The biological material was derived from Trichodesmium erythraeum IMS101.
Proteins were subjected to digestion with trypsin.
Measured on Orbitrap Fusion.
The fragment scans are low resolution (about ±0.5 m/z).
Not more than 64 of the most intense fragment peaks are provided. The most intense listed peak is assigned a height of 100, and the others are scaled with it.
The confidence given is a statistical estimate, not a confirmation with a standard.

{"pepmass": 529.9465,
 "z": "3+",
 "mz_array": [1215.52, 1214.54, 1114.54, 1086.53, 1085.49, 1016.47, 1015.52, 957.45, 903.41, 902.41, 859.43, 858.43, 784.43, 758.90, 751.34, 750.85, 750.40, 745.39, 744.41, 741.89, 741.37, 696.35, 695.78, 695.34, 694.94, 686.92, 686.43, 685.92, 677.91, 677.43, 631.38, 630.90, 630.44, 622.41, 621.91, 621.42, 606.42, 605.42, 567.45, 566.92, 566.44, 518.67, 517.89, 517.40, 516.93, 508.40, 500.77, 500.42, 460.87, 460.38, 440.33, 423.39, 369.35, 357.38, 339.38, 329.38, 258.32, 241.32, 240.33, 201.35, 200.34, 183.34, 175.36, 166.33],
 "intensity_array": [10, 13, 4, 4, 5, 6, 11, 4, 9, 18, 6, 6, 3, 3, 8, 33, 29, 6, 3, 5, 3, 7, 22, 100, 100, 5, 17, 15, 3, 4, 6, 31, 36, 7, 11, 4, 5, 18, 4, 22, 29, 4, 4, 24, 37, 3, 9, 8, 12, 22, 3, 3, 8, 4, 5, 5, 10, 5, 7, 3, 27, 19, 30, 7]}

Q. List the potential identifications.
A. AQEQVIGTRPFADR 99%

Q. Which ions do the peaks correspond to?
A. 175.36 -> y1+ | 183.34 -> b2-NH3+ | 200.34 -> b2+ | 329.38 -> b3+ | 440.33 -> b4-NH3+ | 460.38 -> y8++ | 508.40 -> y4+ | 516.93 -> y9++ | 566.44 -> y10++ | 605.42 -> y5+ | 606.42 -> y5+ isotope | 630.44 -> y11++ | 695.34 -> y12++

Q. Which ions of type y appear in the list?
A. y1, y4, y5, y8, y9, y10, y11 and y12.